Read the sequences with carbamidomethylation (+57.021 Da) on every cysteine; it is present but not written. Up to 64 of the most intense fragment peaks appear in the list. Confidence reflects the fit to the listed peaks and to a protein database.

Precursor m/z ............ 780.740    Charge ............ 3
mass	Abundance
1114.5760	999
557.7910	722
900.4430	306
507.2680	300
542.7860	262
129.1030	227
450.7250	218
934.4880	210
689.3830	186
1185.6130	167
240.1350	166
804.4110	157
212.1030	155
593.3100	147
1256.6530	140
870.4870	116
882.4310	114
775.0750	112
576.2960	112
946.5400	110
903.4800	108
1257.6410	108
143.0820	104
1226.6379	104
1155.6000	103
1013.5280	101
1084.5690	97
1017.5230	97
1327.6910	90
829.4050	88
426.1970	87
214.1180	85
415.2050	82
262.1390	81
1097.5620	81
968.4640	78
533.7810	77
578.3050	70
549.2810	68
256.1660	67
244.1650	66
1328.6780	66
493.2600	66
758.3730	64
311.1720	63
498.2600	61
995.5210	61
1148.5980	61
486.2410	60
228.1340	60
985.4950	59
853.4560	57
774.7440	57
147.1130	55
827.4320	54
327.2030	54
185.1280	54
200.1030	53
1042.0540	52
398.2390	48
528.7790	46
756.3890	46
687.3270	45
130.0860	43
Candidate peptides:
#1 EKSDQVAAALAAAPNVDLGKEDK, probability 99%
Formula: C99H166N28O37; Theoretical neutral mass: 2339.1969 Da; Intensity explained: 83%; Protein: Ankyrin repeats family protein (C7S16_1009, A0AAW9D1P8); Precursor neutral mass: 2339.198 Da
Ion assignments: 147.1130 y1 | 262.1390 y2 | 576.2960 y5 | 689.3830 y6 | 804.4110 y7 | 903.4800 y8 | 1017.5230 y9 | 1114.5760 y10 | 557.7910 y10++ | 1185.6130 y11 | 593.3100 y11++ | 1256.6530 y12 | 1327.6910 y13 | 687.3270 b6 | 758.3730 b7 | 829.4050 b8 | 415.2050 b8++ | 900.4430 b9 | 450.7250 b9++ | 1013.5280 b10 | 507.2680 b10++ | 1084.5690 b11 | 542.7860 b11++ | 1155.6000 b12 | 578.3050 b12++ | 1226.6379 b13 | 1097.5620 b22++ | 129.1030 y1-H2O | 130.0860 y1-NH3 | 549.2810 y10-NH3++ | 240.1350 b2-H2O | 882.4310 b9-H2O | 995.5210 b10-H2O | 498.2600 b10-H2O++ | 533.7810 b11-H2O++ | 774.7440 precursor-H2O+++ | 143.0820 int AA | 185.1280 int AL | 212.1030 int PN | 214.1180 int NV | 228.1340 int QV | 256.1660 int AAL | 311.1720 int PNV | 327.2030 int AAAL | 426.1970 int PNVD | 775.0750 precursor-H2O+++ M+1

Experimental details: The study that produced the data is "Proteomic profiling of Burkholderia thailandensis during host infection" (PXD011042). The study covers Homo sapiens and Burkholderia thailandensis. Conditions of this sample: extract: total lysate (input); fraction: gel band 9. Digestion protease: trypsin. Note that the instrument was Q Exactive.